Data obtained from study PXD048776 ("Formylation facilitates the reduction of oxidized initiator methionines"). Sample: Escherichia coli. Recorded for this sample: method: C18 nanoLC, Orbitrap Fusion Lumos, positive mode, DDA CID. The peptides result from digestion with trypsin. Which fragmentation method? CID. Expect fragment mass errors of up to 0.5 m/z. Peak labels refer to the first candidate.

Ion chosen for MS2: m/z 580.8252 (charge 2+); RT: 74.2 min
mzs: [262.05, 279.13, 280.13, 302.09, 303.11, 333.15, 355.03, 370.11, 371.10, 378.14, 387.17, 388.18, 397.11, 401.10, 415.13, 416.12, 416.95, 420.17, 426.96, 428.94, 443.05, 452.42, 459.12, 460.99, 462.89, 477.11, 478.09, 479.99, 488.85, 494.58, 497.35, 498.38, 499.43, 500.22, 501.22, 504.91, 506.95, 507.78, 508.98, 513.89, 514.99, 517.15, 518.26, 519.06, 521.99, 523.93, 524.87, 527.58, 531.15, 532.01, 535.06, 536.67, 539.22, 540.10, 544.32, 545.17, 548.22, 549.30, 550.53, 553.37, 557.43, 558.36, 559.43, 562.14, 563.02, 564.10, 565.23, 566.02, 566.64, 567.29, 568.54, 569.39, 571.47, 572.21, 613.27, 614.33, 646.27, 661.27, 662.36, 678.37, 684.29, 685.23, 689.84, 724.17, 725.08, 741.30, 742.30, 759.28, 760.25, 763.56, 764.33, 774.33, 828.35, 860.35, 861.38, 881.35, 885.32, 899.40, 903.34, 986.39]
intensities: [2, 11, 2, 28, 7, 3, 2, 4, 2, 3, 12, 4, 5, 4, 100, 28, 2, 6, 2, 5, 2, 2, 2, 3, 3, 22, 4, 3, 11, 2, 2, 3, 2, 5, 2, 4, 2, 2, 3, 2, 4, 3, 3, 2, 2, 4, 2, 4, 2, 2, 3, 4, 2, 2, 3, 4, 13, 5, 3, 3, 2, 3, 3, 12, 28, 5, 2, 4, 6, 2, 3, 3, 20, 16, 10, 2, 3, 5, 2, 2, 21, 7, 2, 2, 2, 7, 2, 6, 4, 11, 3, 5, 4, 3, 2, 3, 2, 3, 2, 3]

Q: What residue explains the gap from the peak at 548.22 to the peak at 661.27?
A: Gap: 113.05 | Match: leucine or isoleucine (L/I) | Residue mass: 113.08

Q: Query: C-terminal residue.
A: Arginine (R).

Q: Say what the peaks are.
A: 333.15 [y3+ +ASR] | 420.17 [y4+ +S] | 477.11 [y5+ +G] | 548.22 [y6+ +A] | 661.27 [y7+ +L] | 774.33 [y8+ +L] | 488.85 [y9++ +W[Oxidation]] | 387.17 [b3+ +ALW[Oxidation]] | 500.22 [b4+ +L] | 613.27 [b5+ +L] | 684.29 [b6+ +A] | 741.30 [b7+ +G] | 828.35 [b8+ +S] | 899.40 [b9+ +A] | 986.39 [b10+ +S] | 881.35 [b9-H2O+] | 388.18 [b3+ 13C] | 478.09 [y5+ 13C] | 501.22 [b4+ 13C] | 549.30 [y6+ 13C] | 614.33 [b5+ 13C] | 662.36 [y7+ 13C] | 685.23 [b6+ 13C] | 742.30 [b7+ 13C]

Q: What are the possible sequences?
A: {"ALW[Oxidation]LLAGSASR": 0.90}

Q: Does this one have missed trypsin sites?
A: Zero missed sites.